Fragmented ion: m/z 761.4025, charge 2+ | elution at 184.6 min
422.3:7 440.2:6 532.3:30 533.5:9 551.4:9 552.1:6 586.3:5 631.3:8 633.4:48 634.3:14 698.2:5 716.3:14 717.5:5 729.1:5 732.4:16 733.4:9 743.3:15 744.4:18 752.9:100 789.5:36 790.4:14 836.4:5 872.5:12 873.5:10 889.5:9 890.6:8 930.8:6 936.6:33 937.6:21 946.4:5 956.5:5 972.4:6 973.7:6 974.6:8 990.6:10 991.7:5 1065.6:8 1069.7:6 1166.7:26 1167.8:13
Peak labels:
532.3: y4
633.4: y5 +T
732.4: y6 +V
789.5: y7 +G
936.6: y8 +F
1065.6: y9 +E
1166.7: y10 +T
586.3: b5
733.4: b6 +F
790.4: b7 +G
889.5: b8 +V
990.6: b9 +T
440.2: b4-NH3
716.3: b6-NH3
872.5: b8-NH3
972.4: b9-H2O
1069.7: b10-H2O
752.9: precursor-H2O^2
634.3: y5 iso1
717.5: b6-NH3 iso1
937.6: y8 iso1
991.7: b9 iso1
1167.8: y10 iso1
Top hit: QNLTEFGVTPLFR
How sure: 50%
Runners-up: QNITEFGVTPLFR [50%]
Leucine and isoleucine cannot be told apart here.
Observed mass: 1520.790 Da

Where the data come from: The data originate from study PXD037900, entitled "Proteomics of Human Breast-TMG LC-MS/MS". Experimental condition: organism: Homo sapiens; material: decellularized breast tissue extracellular matrix; method: nanoLC-MS/MS, LTQ-Orbitrap Elite. The peptides result from digestion with trypsin. Spectra were acquired by CID fragmentation. Expect fragment mass errors of up to 0.5 m/z.